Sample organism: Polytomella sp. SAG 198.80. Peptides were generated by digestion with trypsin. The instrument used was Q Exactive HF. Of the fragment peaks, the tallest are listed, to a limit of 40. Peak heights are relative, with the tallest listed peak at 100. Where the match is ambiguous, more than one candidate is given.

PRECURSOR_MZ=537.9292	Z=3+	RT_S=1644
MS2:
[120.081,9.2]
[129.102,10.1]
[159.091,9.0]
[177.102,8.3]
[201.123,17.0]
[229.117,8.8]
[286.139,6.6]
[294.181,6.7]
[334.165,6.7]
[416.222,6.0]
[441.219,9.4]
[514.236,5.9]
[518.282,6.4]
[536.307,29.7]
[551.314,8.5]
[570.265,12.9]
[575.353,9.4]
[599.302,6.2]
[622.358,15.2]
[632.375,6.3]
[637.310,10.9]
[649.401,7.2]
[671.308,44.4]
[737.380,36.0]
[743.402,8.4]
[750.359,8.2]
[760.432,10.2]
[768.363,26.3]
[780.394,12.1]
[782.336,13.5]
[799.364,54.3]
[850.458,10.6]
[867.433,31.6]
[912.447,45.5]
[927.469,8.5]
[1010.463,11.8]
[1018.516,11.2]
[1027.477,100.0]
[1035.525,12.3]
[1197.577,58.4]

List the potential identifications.
VEWGIDLQTEHER (very high)

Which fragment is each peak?
159.091 (immonium W), 201.123 (a2+), 229.117 (b2+), 286.139 (internal-GID), 441.219 (y3+), 514.236 (y8++), 570.265 (y4+), 599.302 (y10++), 671.308 (y5+), 782.336 (y6-NH3+), 799.364 (y6+), 912.447 (y7+), 1010.463 (y8-NH3+), 1027.477 (y8+), 1197.577 (y10+)

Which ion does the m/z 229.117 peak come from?
The identity of the m/z 229.117 peak is b2+: the first 2 residues (VE), charge 1+.

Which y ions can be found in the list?
y3, y4, y5, y6, y7, y8 and y10.

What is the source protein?
asparagine--tRNA ligase (PPAR00522_LOCUS4072, A0A7S0US18, Polytomella parva), residues 499 to 511; the same sequence is also encoded elsewhere (other genes: 1).

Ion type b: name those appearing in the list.
b2.